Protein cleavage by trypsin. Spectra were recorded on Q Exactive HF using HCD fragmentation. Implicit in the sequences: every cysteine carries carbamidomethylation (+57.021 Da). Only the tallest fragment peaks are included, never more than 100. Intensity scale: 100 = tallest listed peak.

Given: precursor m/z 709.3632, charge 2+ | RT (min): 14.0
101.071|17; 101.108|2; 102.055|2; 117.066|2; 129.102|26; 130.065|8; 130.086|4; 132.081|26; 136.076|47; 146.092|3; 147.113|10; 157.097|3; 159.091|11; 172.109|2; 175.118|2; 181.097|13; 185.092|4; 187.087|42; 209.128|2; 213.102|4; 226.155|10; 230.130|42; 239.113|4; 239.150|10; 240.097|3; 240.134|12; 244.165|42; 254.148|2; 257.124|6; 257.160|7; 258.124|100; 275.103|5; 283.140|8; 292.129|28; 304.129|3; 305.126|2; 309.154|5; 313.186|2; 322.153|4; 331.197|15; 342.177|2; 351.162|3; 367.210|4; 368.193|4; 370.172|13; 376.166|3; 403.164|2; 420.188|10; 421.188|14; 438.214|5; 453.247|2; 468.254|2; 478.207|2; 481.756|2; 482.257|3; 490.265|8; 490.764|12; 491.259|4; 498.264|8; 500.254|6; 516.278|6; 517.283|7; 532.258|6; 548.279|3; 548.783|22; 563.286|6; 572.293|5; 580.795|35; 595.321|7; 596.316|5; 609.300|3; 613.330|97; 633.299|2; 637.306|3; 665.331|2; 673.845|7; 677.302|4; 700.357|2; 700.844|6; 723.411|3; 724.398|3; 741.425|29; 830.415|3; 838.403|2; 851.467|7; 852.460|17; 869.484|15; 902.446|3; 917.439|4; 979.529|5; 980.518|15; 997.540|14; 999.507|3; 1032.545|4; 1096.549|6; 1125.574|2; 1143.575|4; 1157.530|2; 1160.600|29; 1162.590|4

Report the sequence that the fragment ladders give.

The precursor m/z of 709.3632 at charge 2+ translates to a neutral mass of 1416.712 Da.

The y ladder begins at 19.018 (water plus a proton) and is read from the C-terminus:
y1 147.113: +128.095 = K
y2 244.165: +97.052 = P
y3 331.197: +87.032 = S
y5 516.278: +185.081 = possibly A + N, or G + Q
y6 613.330: +97.052 = P
y7 741.425: +128.095 = K
y8 869.484: +128.059 = Q
y9 997.540: +128.056 = Q
y10 1160.600: +163.060 = Y
Remaining mass between the last y ion and MH+: 257.12 = possibly A + W, or E + K, or E + Q

b series, N-terminal end first, starting from the mass of a proton (1.007):
b2 258.124: +257.117 = possibly A + W, or E + Q
b3 421.188: +163.064 = Y
b5 677.302: +256.114 = possibly Q + Q
b7 902.446: +225.144 = possibly K + P

These steps get as far as [257.117 Da]YQQKP[185.081 Da]SPK, leaving the gaps open.

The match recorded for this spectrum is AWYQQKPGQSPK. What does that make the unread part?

AW weighs 257.116, for the gap of 257.117.
GQ weighs 185.080, for the gap of 185.081.
Calculated mass 1416.715 Da; observed 1416.712 Da.

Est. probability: 0.99
Ions assigned:
| m/z | ion |
|---|---|
| 258.124 | b2 |
| 613.330 | y6 |
| 136.076 | imm. Y |
| 230.130 | a2 |
| 244.165 | y2 |
| 741.425 | y7 |
| 1160.600 | y10 |
| 292.129 | internal YQ |
| 129.102 | y1-H2O |
| 101.071 | imm. Q |
| 852.460 | y8-NH3 |
| 980.518 | y9-NH3 |
| 869.484 | y8 |
| 331.197 | y3 |
| 421.188 | b3 |
| 997.540 | y9 |
| 370.172 | internal PGQS |
| 490.764 | y9-NH3²⁺ |
| 159.091 | imm. W |
| 420.188 | internal YQQ |
| 147.113 | y1 |
| 226.155 | y2-H2O |
| 490.265 | y9-H2O²⁺ |
| 498.264 | y5-H2O |
| 283.140 | internal PGQ |
| 257.160 | internal QK |
| 595.321 | y6-H2O |
| 673.845 | y11²⁺ |
| 851.467 | y8-H2O |
| 516.278 | y5 |
| 257.124 | internal QQ |
| 700.844 | prec-NH3²⁺ |
| 979.529 | y9-H2O |
| 572.293 | y10-NH3²⁺ |
| 185.092 | internal SP |
| 1143.575 | y10-NH3 |
| 130.086 | y1-NH3 |
| 677.302 | b5 |
| 723.411 | y7-H2O |
| 548.279 | internal YQQK |
| 157.097 | internal SP-CO |
| 724.398 | y7-NH3 |
| 902.446 | b7 |
| 665.331 | y11-NH3²⁺ |
| 101.108 | imm. K |
| 313.186 | y3-H2O |
| 1157.530 | b10-NH3 |
| 478.207 | internal WYQ |
| 700.357 | prec-H2O²⁺ |